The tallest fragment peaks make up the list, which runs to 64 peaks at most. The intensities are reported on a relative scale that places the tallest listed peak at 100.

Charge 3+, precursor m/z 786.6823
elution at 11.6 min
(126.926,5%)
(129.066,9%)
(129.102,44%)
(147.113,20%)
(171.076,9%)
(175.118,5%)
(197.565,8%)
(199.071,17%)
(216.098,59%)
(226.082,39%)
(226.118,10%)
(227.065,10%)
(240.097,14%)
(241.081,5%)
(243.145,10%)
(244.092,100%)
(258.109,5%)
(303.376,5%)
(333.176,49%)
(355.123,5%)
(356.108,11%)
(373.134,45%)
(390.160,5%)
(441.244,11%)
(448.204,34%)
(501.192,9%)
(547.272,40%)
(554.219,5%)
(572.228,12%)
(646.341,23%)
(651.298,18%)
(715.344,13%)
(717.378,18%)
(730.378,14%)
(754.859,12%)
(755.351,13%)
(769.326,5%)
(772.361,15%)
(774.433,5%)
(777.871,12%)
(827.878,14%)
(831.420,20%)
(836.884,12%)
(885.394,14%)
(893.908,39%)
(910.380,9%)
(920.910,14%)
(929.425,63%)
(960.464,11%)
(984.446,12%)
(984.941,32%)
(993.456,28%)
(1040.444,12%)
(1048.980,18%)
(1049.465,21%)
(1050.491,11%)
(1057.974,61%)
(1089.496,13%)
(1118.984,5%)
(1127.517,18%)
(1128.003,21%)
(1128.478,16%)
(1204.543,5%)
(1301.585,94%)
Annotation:
  244.092 b2
  1301.585 y12
  929.425 y17^2
  1057.974 y19^2
  216.098 a2
  333.176 y3
  373.134 b3
  129.102 y1-H2O
  547.272 y5
  893.908 y16^2
  226.082 b2-H2O
  448.204 y4
  984.941 y18-NH3^2
  993.456 y18^2
  646.341 y6
  1049.465 y19-NH3^2
  831.420 y8
  147.113 y1
  651.298 y12^2
  717.378 y7
  1048.980 y19-H2O^2
  772.361 y14^2
  240.097 internal-EQ-H2O
  920.910 y17-NH3^2
  885.394 y16-NH3^2
  827.878 y15-H2O^2
  715.344 y13^2
  1089.496 y10
  984.446 y18-H2O^2
  836.884 y15^2
  572.228 b5
  356.108 b3-NH3
  960.464 y9
  227.065 b2-NH3
  243.145 internal-NK
  501.192 b4
  258.109 internal-EQ
  1204.543 y11
  554.219 b5-H2O
  355.123 b3-H2O
Top candidate: NEEQANENKPDEENAVVDGEK (confidence 0.99)
Monoisotopic mass: 2357.0255 Da; Matched intensity: 82%; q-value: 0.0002; Residues whose order the peaks leave open: N1-E2, G19-E20

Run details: For digestion, trypsin was used. Frag. method: HCD.